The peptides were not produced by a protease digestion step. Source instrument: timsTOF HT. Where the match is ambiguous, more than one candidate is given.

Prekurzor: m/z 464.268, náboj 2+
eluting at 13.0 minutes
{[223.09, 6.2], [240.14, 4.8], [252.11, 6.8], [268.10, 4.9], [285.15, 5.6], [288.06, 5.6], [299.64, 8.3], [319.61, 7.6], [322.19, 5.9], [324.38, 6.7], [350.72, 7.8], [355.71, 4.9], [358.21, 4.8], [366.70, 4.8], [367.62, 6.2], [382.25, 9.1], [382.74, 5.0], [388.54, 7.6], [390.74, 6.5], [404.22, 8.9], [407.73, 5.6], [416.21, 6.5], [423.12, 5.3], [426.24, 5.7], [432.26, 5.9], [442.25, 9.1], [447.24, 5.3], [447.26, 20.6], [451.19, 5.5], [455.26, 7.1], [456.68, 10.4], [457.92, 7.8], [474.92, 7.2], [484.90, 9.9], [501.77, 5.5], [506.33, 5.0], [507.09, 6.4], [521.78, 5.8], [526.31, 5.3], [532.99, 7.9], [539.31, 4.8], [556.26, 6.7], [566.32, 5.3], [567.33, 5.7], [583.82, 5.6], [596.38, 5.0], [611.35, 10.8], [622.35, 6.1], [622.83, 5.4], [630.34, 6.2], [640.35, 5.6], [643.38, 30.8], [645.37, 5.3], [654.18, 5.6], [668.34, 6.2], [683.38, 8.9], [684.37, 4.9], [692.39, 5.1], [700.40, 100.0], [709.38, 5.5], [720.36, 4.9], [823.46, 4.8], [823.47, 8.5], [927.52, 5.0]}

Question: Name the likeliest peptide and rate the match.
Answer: NLGPVKTQA, 98%

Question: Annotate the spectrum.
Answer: y4+ at 447.26, y6+ at 643.38, y6++ at 322.19, y7+ at 700.40, b7++ at 355.71, y7-NH3+ at 683.38, prec-H2O++ at 455.26, prec+ at 927.52, internal GPVK at 382.25

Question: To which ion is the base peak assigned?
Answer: The m/z 700.40 peak is y7+, meaning the last 7 residues (GPVKTQA), charge 1+.

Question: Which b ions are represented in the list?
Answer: b7.

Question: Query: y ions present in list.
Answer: y4, y6 and y7.

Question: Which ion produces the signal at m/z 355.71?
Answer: m/z 355.71 is due to b7++, that is, the first 7 residues (NLGPVKT), charge 2+.